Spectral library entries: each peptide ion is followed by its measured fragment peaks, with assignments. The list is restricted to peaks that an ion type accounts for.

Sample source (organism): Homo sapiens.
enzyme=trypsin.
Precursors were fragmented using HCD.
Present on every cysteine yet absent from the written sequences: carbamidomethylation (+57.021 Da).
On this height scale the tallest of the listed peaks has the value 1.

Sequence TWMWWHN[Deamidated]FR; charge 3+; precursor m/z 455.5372
104.053 0.12 Imm-M
110.072 0.15 Imm-H
120.081 0.04 Imm-F
159.092 0.62 Imm-W
175.119 0.16 y1
260.139 0.41 a2
287.638 0.12 y4^2
288.134 0.12 b2
290.132 0.34 internal WM-28
305.161 0.03 y2-17
318.126 0.16 internal WM
322.187 1.00 y2
372.168 0.06 y5-17^2
380.681 0.12 y5^2
437.214 0.27 y3
439.172 0.06 internal WHN[Deamidated]
473.721 0.07 y6^2
539.239 0.09 y7^2
574.273 0.30 y4
760.349 0.28 y5
946.432 0.09 y6
ID confidence: confident

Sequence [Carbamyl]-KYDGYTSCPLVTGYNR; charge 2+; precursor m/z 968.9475
136.075 0.26 Imm-Y
172.107 0.05 b1
175.118 0.12 y1
289.161 0.05 y2
318.143 0.04 b2-17
335.170 0.05 b2
336.118 0.08 internal YDG
433.170 0.19 b3-17
450.196 0.16 b3
452.221 0.04 y3
509.244 0.25 y4
610.291 0.67 y5
919.495 0.93 y8
959.930 0.08 p-18^2
960.430 0.72 p-17^2
960.931 1.00 p-17^2 M+1
1079.528 0.32 y9
1166.556 0.48 y10
1267.604 0.60 y11
1487.680 0.30 y13
1602.722 0.22 y14
ID confidence: confident